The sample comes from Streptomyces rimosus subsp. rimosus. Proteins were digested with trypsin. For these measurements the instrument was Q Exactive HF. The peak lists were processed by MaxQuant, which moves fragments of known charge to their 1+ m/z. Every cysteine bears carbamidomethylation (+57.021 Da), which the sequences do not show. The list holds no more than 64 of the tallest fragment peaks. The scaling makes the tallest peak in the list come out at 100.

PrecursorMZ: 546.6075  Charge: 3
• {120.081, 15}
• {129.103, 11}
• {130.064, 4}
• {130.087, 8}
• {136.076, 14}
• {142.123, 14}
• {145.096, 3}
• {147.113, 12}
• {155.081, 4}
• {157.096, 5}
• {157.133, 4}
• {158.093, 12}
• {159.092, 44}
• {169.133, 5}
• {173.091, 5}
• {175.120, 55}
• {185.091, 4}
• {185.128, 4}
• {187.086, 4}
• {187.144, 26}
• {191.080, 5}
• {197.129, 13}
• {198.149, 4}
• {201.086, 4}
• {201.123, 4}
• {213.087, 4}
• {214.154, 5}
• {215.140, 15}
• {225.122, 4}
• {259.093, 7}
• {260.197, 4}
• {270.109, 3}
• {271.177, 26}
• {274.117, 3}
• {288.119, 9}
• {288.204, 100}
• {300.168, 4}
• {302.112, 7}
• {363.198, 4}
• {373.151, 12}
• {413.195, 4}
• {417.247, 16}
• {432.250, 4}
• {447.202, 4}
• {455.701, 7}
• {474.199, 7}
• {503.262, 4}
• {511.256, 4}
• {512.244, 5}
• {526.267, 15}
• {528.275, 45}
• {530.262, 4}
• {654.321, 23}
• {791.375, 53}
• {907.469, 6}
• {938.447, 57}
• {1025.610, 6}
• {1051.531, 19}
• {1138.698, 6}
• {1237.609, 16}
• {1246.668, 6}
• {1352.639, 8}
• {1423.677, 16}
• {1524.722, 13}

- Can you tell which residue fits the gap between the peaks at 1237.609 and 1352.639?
  The observed gap, 115.030, agrees with the residue mass of aspartate (D), 115.027.

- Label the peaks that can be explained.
    175.120 y_1
  363.198 y_3
  526.267 y_4
  654.321 y_5
  791.375 y_6
  938.447 y_7
  1051.531 y_8
  1237.609 y_9
  1352.639 y_10
  1423.677 y_11
  1524.722 y_12
  215.140 b_2
  158.093 y_1-NH3
  197.129 b_2-H2O
  187.144 a_2
  145.096 TA-CO internal
  155.081 TA-H2O internal
  173.091 TA internal
  270.109 TAD-H2O internal
  274.117 DW-CO internal
  288.119 TAD internal
  300.168 WL internal
  302.112 DW internal
  373.151 ADW internal
  413.195 FHQ internal
  474.199 TADW internal
  120.081 imm. F
  136.076 imm. Y
  159.092 imm. W

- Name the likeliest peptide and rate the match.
  1) ITADWLFHQYTSR | 99%

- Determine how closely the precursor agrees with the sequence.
  The calculated m/z equals 546.6072; accordingly, the error equals +0.5 ppm.

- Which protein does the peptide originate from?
  Autolytic lysozyme (lyc1, A0ABY3YZY3), residues 150 to 162.

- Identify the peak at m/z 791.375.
  m/z 791.375 is labelled y_6, which refers to the last 6 residues (HQYTSR), charge 1+.

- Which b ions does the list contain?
  b2.